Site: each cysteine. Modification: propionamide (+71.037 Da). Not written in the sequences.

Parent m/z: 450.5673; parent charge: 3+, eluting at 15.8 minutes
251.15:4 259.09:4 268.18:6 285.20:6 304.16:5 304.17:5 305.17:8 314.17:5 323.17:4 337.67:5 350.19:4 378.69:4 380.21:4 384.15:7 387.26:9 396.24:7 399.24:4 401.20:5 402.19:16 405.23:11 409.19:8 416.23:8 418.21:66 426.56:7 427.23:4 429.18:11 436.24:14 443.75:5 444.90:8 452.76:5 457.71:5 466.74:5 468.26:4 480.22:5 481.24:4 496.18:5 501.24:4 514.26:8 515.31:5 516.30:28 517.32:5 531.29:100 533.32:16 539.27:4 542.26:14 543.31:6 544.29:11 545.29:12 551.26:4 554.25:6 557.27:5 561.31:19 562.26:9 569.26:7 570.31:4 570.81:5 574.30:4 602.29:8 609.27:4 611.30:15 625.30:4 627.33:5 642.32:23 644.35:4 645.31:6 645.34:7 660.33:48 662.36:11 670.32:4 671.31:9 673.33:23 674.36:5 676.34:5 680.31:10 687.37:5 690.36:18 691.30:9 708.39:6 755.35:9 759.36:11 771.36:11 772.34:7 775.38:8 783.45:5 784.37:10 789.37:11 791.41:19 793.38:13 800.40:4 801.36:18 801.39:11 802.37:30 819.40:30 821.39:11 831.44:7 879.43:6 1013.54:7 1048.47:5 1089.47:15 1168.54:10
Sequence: KRFEEELNER (confident, 99%)
PTMs: none | Theoretical neutral mass: 1348.6735 Da | Precursor mass error: +4.8 ppm | Intensity explained: 51% | Bond coverage: 7 of 9 | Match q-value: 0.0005 | Residues whose order the peaks leave open: F3-E4, E9-R10
Peak annotations: 304.16 = y2+ +ER, 418.21 = y3+ +N, 531.29 = y4+ +L, 660.33 = y5+ +E, 789.37 = y6+ +E, 611.30 = y9++ +RFE, 285.20 = b2+ +KR, 561.31 = b4+ +FE, 690.36 = b5+ +E, 819.40 = b6+ +E, 466.74 = b7++ +L, 514.26 = y4-NH3+, 642.32 = y5-H2O+, 771.36 = y6-H2O+, 772.34 = y6-NH3+, 1048.47 = y8-NH3+, 602.29 = y9-H2O++, 268.18 = b2-NH3+, 543.31 = b4-H2O+, 544.29 = b4-NH3+, 673.33 = b5-NH3+, 801.39 = b6-H2O+, 802.37 = b6-NH3+, 401.20 = b6-H2O++, 533.32 = a4+, 662.36 = a5+, 791.41 = a6+, 259.09 = internal EE, 562.26 = internal RFEE

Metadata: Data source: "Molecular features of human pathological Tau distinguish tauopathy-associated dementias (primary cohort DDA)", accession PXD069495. The analysed material came from Homo sapiens. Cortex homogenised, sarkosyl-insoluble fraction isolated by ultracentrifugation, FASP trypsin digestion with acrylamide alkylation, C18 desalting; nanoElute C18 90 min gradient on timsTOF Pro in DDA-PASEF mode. Experimental condition: material: cerebral cortex; clinical group: chronic traumatic encephalopathy; extract: sarkosyl-insoluble fraction. For digestion, trypsin was used. The measurements were made on timsTOF Pro.